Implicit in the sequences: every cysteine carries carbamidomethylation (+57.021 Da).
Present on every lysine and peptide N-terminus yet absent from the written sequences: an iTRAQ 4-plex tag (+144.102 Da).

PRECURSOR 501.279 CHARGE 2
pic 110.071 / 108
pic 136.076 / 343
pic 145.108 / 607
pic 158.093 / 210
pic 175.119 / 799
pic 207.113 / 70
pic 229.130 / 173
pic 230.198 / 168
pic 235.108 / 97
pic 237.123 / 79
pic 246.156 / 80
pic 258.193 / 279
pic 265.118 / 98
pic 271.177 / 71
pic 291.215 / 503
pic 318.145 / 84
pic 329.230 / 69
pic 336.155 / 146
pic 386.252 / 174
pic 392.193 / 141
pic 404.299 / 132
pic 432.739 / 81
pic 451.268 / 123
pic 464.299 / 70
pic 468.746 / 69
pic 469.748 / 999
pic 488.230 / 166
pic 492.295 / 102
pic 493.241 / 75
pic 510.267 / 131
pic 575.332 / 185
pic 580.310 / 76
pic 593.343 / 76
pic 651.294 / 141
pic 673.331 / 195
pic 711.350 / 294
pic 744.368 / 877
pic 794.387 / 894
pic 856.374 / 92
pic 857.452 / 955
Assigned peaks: imm. Y at 136.08, whole tag at 145.11, y_1-NH3 at 158.09, y_1 at 175.12, y_2-NH3 at 229.13, a_1 at 230.20, y_2 at 246.16, b_1 at 258.19, internal AYT-H2O at 318.15, b_2 at 329.23, internal AYT at 336.16, y_3-NH3 at 392.19, a_3 at 464.30, b_3 at 492.30, y_4-NH3 at 493.24, y_4 at 510.27, b_4-H2O at 575.33, b_4 at 593.34, y_5 at 673.33, y_6 at 744.37
Candidate sequences: {"IAYTYAR": "high"}
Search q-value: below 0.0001
From protein: Lon protease homolog, mitochondrial (Lonp1, Q8CGK3)
Protein positions: 805-811
Protein's organism: Mus musculus
Observed mass: 1000.543 Da
Order taken from the database: none

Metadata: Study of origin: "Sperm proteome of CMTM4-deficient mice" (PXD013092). Derived from Mus musculus. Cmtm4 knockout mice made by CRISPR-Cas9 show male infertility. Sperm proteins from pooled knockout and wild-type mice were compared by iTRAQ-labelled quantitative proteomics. Sample conditions: material: sperm; itraq mix: Cmtm4 knockout and wild type. Proteolysis was carried out with trypsin. Run on Q Exactive.